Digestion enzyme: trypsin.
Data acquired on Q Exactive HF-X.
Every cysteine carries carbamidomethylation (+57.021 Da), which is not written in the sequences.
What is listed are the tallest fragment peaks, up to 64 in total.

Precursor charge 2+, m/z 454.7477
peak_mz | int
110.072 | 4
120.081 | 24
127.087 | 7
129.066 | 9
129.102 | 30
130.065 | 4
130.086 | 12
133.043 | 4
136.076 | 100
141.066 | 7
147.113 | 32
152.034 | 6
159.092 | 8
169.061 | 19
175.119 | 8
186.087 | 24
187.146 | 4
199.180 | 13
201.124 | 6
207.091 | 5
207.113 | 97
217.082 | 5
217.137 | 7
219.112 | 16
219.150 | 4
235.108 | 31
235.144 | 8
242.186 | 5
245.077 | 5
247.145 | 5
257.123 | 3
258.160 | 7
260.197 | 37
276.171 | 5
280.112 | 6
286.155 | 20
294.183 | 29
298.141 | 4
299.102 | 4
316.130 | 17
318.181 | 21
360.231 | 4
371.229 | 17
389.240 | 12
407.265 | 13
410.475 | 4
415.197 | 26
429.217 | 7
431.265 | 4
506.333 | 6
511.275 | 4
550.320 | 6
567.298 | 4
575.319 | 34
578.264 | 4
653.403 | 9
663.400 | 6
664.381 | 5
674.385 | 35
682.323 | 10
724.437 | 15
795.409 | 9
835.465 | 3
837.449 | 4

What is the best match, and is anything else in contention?
AYVWELK, secure, 99%

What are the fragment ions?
{"147.113": "y1+", "260.197": "y2+", "389.240": "y3+", "575.319": "y4+", "674.385": "y5+", "837.449": "y6+", "235.108": "b2+", "129.102": "y1-H2O+", "130.086": "y1-NH3+", "242.186": "y2-H2O+", "371.229": "y3-H2O+", "207.113": "a2+", "258.160": "int(VW-CO)", "286.155": "int(VW)", "316.130": "int(WE)", "415.197": "int(VWE)", "429.217": "int(WEL)", "578.264": "int(YVWE)", "136.076": "Y immonium", "159.092": "W immonium"}